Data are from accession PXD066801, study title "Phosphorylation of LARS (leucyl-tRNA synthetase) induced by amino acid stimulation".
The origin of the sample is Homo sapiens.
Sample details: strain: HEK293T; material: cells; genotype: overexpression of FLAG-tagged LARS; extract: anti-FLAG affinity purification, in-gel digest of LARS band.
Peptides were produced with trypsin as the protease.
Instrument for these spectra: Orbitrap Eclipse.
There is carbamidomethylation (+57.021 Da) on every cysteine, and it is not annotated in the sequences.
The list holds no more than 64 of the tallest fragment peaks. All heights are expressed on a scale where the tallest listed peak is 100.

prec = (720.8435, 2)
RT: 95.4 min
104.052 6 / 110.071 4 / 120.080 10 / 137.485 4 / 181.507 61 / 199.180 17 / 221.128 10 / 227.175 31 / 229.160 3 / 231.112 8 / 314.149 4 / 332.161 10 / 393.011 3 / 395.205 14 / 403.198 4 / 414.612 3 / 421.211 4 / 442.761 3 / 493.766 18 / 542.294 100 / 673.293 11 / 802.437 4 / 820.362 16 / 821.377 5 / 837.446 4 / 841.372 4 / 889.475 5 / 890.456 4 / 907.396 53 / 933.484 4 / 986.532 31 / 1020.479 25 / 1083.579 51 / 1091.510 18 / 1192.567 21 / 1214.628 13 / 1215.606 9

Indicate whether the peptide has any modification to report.
No, nothing to report.

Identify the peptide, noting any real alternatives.
FTTALSFYDGYR
Reliability: near certain, 99%

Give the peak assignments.
120.080 -> imm. F, 221.128 -> a2, 231.112 -> b2-H2O, 332.161 -> b3-H2O, 395.205 -> y3, 403.198 -> b4-H2O, 421.211 -> b4, 673.293 -> y5, 820.362 -> y6, 907.396 -> y7, 1020.479 -> y8, 1091.510 -> y9, 1192.567 -> y10

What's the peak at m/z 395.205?
m/z 395.205 = y3; the last 3 residues (GYR), charge 1+.

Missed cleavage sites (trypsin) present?
It has none.